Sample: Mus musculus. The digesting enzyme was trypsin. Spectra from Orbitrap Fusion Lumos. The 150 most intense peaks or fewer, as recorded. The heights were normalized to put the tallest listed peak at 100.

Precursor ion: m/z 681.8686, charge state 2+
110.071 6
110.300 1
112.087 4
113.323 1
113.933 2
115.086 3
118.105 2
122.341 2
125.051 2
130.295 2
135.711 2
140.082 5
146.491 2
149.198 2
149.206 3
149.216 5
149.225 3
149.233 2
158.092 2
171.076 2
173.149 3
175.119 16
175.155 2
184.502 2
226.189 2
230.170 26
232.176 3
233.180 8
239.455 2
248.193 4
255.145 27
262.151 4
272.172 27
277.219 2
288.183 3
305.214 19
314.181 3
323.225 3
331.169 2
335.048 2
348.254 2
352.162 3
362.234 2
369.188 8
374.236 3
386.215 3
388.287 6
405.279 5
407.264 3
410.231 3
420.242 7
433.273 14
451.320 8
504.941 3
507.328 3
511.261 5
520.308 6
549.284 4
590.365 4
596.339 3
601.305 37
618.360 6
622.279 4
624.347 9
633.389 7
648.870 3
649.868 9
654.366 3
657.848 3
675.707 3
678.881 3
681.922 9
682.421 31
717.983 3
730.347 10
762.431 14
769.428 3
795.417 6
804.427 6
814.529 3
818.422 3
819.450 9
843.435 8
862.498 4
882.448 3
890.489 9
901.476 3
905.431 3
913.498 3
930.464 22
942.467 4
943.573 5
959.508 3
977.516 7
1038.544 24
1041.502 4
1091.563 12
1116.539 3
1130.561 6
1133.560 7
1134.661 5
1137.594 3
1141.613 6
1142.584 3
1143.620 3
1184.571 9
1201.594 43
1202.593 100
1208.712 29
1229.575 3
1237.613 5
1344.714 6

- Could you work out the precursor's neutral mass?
  1361.723 Da, from (m/z − 1.00728) × 2.

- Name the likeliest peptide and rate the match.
  [TMTpro]-QSLEGASNPR
Confidence: very strong, 99%

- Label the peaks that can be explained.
  112.087 imm(R-NH3), 158.092 y(1)-NH3, 175.119 y(1), 255.145 y(2)-NH3, 272.172 y(2), 305.214 intact tag, 369.188 y(3)-NH3, 386.215 y(3), 405.279 a(1), 433.273 b(1), 520.308 b(2), 601.305 y(6), 633.389 b(3), 730.347 y(7), 762.431 b(4), 819.450 b(5), 843.435 y(8), 862.498 a(6), 890.489 b(6), 930.464 y(9), 959.508 b(7)-H2O, 977.516 b(7), 1091.563 b(8)

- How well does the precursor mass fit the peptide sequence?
  The calculated m/z is 681.8685, so the error is +0.2 ppm.

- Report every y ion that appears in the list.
  y1, y2, y3, y6, y7, y8 and y9.

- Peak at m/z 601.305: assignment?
  m/z: 601.305 | Ion: y(6) | Description: the last 6 residues (GASNPR), charge 1+